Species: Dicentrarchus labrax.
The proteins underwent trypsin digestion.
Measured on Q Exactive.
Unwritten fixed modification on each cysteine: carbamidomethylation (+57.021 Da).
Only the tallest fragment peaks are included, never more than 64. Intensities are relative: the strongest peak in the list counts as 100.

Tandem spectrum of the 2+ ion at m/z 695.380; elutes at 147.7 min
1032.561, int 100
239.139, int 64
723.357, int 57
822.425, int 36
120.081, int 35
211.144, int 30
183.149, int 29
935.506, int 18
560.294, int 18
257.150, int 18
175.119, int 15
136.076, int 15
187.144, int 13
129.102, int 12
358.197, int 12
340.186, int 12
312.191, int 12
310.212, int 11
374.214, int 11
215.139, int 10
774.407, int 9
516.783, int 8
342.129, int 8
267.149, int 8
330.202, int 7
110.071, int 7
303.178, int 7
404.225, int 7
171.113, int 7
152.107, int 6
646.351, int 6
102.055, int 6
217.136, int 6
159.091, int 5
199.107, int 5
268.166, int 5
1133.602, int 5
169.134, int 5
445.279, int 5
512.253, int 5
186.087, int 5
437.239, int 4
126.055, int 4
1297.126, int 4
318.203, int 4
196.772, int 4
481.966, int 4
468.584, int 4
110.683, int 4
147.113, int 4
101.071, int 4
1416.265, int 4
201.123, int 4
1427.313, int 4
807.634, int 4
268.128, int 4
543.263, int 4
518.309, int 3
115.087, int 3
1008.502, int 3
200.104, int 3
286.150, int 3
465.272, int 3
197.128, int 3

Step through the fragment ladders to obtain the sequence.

Precursor at m/z 695.380 and 2+, hence neutral mass 1388.745 Da.

From the C-terminus, the y series, with water plus one proton (19.018) as its origin:
y1 175.119: +156.101 = R
y2 303.178: +128.059 = Q
y3 374.214: +71.036 = A
y4 560.294: +186.080 = W
y5 723.357: +163.063 = Y
y6 822.425: +99.068 = V
y7 935.506: +113.081 = L/I
y8 1032.561: +97.055 = P
y9 1133.602: +101.041 = T
The whole peptide (MH+) lies 256.15 above the last y ion, matching a mass that would fit K + Q

Beginning at a proton (1.007), read the b ions from the N-terminus:
b2 257.150: +256.143 = a mass that would fit K + Q
b3 358.197: +101.047 = T

Together the steps give (256.143 Da)TPLVYWAQR, with each open stretch written as its mass. Each L may be isoleucine.

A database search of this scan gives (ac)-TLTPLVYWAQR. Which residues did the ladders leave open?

256.143 Da is (ac)-TL, whose residues add up to 256.142.
Whole peptide: calculated 1388.745 Da, measured 1388.745.

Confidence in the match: 99%
Identified fragments: 101.071: immonium Q, 136.076: immonium Y, 159.091: immonium W, 171.113: internal-TP-CO, 175.119: y1, 183.149: internal-PL-CO, 187.144: internal-LT-CO, 197.128: internal-LT-H2O, 199.107: internal-TP, 200.104: internal-AQ, 211.144: internal-PL, 215.139: internal-LT, 239.139: b2-H2O, 257.150: b2, 286.150: y2-NH3, 303.178: y2, 310.212: internal-PLV, 312.191: internal-LTP, 330.202: a3, 340.186: b3-H2O, 358.197: b3, 374.214: y3, 437.239: b4-H2O, 516.783: y8^2+, 543.263: y4-NH3, 560.294: y4, 723.357: y5, 822.425: y6, 935.506: y7, 1032.561: y8, 1133.602: y9